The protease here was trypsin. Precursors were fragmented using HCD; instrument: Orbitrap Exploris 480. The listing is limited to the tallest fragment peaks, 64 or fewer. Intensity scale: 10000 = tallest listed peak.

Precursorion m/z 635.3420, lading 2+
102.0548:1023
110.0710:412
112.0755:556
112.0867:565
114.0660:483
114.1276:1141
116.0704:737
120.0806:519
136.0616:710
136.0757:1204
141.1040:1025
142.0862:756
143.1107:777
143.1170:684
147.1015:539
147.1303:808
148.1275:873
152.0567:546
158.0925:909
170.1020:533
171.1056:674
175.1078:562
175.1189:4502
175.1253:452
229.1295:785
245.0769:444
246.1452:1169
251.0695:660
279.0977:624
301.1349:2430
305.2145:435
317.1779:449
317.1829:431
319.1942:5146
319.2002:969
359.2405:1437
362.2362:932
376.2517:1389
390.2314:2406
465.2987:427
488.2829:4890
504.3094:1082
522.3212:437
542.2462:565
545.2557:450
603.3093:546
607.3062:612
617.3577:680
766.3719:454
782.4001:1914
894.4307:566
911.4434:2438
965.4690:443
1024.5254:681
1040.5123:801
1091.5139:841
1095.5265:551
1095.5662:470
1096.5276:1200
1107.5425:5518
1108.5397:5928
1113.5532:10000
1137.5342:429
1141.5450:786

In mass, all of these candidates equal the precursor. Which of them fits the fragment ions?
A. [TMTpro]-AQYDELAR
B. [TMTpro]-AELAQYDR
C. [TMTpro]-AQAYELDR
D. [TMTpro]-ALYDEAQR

A. b and y ion matches: 12 for A, 4 for B, 6 for C and 4 for D.

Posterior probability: 99%
Matched peaks: 102.05 [immonium E], 112.09 [immonium R-NH3], 136.08 [immonium Y], 158.09 [y1-NH3], 175.12 [y1], 229.13 [y2-NH3], 305.21 [whole tag], 359.24 [y3], 376.25 [b1], 488.28 [y4], 504.31 [b2], 603.31 [y5], 766.37 [y6], 782.40 [b4], 894.43 [y7], 911.44 [b5], 1024.53 [b6], 1095.57 [b7]